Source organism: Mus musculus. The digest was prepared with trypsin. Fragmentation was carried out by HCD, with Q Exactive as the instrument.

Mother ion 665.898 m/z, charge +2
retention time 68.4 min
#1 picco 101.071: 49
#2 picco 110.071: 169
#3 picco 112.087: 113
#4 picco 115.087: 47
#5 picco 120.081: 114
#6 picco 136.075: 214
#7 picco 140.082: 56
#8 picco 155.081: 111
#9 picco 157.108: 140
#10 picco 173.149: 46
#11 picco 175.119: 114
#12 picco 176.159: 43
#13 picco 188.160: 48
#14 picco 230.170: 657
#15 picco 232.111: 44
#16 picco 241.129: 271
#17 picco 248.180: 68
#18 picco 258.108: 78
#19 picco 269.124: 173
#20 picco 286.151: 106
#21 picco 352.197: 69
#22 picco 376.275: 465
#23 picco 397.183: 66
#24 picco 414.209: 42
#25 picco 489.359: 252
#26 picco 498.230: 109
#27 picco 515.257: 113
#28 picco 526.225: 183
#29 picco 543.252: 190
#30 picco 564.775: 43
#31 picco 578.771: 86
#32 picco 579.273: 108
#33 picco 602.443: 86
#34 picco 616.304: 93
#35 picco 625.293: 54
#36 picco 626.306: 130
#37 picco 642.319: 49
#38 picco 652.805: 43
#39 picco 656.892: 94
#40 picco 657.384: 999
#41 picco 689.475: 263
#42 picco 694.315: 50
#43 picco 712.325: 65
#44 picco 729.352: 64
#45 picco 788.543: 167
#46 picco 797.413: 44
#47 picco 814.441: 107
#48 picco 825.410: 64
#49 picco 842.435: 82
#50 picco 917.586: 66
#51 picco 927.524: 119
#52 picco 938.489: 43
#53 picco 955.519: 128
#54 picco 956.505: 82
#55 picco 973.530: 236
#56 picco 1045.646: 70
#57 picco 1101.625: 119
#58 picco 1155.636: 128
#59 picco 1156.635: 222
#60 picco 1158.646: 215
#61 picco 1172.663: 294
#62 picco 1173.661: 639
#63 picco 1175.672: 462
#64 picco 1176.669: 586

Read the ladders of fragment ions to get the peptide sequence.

The precursor is at m/z 665.898, its charge is 2+, and its neutral mass is 1329.781 Da.

Starting from water plus a proton (19.018), the y series reads from the C-terminus:
y1 376.275: +357.257 = K(+229.16)
y2 489.359: +113.084 = L/I
y3 602.443: +113.084 = L/I
y4 689.475: +87.032 = S
y5 788.543: +99.068 = V
y6 917.586: +129.043 = E
y7 1045.646: +128.060 = Q
Interval from the last y ion to the full peptide (MH+): 285.14 = maybe E + R, or V + W; order not shown

b series, N-terminal residue first, counted from a proton (1.007):
b2 286.151: +285.144 = maybe E + R, or V + W; order not shown
b3 414.209: +128.058 = Q
b4 543.252: +129.043 = E
b5 642.319: +99.067 = V
b6 729.352: +87.033 = S
b7 842.435: +113.083 = L/I
b8 955.519: +113.084 = L/I
The last b ion falls 357.26 short of MH+ minus water, which corresponds to K(+229.16)

Partial sequence: {285.144}QEVSLLK(tmt). Each L may be isoleucine.

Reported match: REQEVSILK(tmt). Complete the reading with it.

285.144 Da is RE, whose residues add up to 285.144.
The whole peptide comes to 1329.782 Da, against 1329.781 measured.

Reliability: 0.99
Annotated peaks:
101.07  immonium Q
112.09  immonium R-NH3
230.17  whole tag
269.12  b2-NH3
286.15  b2
376.28  y1
397.18  b3-NH3
414.21  b3
489.36  y2
515.26  a4
526.23  b4-NH3
543.25  b4
602.44  y3
625.29  b5-NH3
642.32  b5
656.89  precursor-H2O 2+
657.38  precursor-NH3 2+
689.48  y4
712.33  b6-NH3
729.35  b6
788.54  y5
814.44  a7
825.41  b7-NH3
842.44  b7
917.59  y6
927.52  a8
938.49  b8-NH3
955.52  b8
1045.65  y7